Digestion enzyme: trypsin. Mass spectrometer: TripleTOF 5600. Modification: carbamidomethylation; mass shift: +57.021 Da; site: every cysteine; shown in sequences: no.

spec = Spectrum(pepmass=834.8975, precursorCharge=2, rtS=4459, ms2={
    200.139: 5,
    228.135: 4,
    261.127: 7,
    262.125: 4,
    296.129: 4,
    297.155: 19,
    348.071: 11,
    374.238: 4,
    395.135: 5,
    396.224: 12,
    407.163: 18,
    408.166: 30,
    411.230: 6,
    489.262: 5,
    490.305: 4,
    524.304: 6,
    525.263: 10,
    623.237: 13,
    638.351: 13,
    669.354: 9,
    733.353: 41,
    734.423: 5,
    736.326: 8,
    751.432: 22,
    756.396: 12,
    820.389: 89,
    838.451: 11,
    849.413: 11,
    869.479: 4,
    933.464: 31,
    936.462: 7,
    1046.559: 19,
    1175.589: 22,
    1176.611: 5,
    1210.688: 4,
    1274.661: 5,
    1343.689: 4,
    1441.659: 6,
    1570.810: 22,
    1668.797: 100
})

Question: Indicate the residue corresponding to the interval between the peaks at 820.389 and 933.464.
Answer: The gap comes to 113.075. The residue that fits is leucine or isoleucine (L/I), residue mass 113.084.

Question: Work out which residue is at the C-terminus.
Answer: K = lysine.

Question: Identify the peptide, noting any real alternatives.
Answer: NLS(+79.97)VELLSPM(+15.99)DVQK 0.99

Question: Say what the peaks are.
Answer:
a(2) 200.139
b(2) 228.135
b(3)-H3PO4 297.155
y(3) 374.238
b(3) 395.135
b(4)-H3PO4 396.224
y(4) 489.262
b(5)-H3PO4 525.263
b(5) 623.237
b(6)-H3PO4 638.351
y(6)-CH4SO 669.354
y(6) 733.353
b(6) 736.326
b(7)-H3PO4 751.432
y(7) 820.389
b(8)-H3PO4 838.451
b(7) 849.413
y(8) 933.464
b(8) 936.462
y(9) 1046.559
y(10) 1175.589
y(11) 1274.661
y(12)-H3PO4 1343.689
y(12) 1441.659
precursor 1668.797

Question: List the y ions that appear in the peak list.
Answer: y3, y4, y6, y7, y8, y9, y10, y11 and y12.

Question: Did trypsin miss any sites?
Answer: No missed sites.

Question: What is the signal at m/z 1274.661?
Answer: Assignment for m/z 1274.661: y(11), i.e. the last 11 residues (VELLSPMDVQK), charge 1+.

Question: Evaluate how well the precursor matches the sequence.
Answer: Calculated m/z: 834.8993; error: -2.2 ppm.